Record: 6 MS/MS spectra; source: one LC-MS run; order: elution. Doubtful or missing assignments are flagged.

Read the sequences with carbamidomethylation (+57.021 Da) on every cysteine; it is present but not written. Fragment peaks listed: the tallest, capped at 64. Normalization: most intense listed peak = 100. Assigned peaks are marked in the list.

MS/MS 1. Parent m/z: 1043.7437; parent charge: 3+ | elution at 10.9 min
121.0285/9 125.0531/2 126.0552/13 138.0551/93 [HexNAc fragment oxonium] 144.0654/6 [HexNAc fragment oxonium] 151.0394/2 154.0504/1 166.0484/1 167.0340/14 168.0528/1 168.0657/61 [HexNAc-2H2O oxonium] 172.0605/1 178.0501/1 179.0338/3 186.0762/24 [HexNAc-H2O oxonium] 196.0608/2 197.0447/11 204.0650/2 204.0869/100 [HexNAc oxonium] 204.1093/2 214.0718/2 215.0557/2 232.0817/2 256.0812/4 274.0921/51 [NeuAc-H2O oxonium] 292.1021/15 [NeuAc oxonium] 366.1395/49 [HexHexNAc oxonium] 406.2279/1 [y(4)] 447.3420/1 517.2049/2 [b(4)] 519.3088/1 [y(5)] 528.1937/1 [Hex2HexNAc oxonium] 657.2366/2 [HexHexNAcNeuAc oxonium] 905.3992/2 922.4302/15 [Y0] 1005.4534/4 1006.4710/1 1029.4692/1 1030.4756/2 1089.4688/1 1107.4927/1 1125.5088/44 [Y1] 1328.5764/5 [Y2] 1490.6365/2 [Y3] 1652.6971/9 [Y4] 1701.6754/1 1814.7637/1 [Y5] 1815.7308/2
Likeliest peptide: CEN(HexNAc4Hex5NeuAc2)LTTGK isolated at M+2
Certainty: 90%

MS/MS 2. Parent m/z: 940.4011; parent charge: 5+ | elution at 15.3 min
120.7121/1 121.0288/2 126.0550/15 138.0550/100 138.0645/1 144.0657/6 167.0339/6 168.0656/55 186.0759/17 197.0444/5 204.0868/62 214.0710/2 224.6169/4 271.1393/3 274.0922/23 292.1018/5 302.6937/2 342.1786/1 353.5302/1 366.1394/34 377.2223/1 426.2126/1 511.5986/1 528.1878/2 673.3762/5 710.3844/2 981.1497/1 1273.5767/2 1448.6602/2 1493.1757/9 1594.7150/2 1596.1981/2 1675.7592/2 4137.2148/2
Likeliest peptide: not identified

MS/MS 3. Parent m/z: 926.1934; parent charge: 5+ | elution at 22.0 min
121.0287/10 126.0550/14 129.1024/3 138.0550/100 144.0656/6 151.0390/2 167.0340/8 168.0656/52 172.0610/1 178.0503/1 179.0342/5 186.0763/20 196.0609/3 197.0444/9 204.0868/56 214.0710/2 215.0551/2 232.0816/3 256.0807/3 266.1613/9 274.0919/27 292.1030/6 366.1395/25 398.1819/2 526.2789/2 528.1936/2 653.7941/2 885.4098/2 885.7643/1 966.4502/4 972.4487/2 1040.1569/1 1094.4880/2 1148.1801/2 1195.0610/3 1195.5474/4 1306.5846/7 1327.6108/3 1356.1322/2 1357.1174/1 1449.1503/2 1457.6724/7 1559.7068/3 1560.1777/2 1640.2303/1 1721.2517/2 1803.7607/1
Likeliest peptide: unidentified

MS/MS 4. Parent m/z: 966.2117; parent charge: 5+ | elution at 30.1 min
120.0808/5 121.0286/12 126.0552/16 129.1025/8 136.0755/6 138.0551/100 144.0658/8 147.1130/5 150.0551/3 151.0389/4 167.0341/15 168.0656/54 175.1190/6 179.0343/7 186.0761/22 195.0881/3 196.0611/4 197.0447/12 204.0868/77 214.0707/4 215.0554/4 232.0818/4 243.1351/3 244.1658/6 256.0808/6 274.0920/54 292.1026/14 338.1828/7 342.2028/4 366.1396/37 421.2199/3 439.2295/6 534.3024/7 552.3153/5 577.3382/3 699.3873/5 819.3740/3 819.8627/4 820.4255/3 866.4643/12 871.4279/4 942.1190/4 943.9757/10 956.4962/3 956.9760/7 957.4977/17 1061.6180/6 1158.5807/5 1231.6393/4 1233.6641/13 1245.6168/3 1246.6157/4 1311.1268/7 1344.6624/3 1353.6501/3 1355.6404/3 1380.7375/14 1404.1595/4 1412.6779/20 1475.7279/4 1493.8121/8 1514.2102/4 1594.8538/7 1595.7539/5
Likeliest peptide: unassigned

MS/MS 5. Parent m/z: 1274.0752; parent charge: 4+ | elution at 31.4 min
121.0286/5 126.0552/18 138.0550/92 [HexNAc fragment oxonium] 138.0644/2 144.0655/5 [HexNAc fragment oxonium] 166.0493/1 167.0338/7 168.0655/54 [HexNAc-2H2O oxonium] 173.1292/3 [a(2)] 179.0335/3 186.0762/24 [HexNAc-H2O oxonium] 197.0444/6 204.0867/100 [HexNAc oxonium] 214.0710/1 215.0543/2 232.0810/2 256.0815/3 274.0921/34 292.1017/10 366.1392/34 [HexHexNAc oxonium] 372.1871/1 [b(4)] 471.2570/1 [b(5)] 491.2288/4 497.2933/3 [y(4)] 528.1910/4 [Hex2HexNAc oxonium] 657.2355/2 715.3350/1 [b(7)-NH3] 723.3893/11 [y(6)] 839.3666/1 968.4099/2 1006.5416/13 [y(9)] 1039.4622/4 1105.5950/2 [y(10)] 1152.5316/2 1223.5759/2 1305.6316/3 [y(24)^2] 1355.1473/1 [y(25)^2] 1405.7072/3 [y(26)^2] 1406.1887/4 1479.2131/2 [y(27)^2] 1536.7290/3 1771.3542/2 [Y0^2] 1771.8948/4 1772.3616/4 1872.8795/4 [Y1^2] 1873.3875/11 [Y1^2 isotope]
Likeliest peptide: SLGNVNFTVSAEALESQELCGTEVPSVPEHGRK with an N-glycan of about 1550 Da, composition not settled, taking the precursor as the M+2 isotope peak
Certainty: 90%

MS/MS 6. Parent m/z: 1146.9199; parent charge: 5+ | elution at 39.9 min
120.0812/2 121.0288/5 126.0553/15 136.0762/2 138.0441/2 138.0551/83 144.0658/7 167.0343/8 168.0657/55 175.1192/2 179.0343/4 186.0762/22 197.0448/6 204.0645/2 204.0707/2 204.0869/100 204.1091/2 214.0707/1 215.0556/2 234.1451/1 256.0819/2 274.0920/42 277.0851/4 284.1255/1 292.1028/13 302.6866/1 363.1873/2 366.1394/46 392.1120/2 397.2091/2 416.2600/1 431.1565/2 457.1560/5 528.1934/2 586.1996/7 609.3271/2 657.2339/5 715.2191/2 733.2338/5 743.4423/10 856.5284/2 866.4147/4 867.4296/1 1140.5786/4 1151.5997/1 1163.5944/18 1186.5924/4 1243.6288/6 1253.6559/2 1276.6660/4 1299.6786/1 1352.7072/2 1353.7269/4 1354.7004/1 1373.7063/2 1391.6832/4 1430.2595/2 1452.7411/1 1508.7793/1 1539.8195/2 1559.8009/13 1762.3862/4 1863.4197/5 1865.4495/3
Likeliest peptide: no confident match

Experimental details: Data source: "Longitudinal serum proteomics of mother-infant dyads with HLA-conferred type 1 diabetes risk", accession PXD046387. This sample is of Homo sapiens origin. Sample conditions: material: serum; clinical group: HLA-conferred type 1 diabetes risk. Peptides were produced with trypsin as the protease. MS instrument: Q Exactive HF | fragmentation: HCD.